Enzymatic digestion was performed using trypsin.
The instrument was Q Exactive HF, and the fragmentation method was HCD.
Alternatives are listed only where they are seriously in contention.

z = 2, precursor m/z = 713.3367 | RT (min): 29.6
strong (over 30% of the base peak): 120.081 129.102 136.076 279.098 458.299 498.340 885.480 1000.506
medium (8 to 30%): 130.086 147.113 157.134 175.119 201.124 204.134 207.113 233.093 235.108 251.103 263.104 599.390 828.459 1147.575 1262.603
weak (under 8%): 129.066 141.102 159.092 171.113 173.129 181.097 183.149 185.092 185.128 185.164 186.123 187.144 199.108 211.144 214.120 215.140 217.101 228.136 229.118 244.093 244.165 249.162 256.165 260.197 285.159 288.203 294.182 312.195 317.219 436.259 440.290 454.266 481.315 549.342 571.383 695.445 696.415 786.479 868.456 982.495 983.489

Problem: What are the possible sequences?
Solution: YDFDGDNTPIIR
Estimated confidence: 0.99

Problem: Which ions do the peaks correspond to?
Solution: 120.081 is F immonium, 136.076 is Y immonium, 171.113 is int(TP-CO), 175.119 is y1, 181.097 is int(TP-H2O), 183.149 is int(PI-CO), 199.108 is int(TP), 211.144 is int(PI), 235.108 is int(DF-CO), 251.103 is a2, 263.104 is int(DF), 279.098 is b2, 288.203 is y2, 294.182 is int(TPI-H2O), 312.195 is int(TPI), 481.315 is y4-NH3, 498.340 is y4, 599.390 is y5, 828.459 is y7, 868.456 is y8-NH3, 885.480 is y8, 982.495 is y9-H2O, 983.489 is y9-NH3, 1000.506 is y9, 1147.575 is y10, 1262.603 is y11

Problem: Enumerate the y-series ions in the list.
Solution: y1, y2, y4, y5, y7, y8, y9, y10 and y11.

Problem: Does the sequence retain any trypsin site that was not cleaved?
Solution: Zero missed sites.

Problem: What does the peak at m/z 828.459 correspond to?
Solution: mz=828.459; ion=y7; description=the last 7 residues (DNTPIIR), charge 1+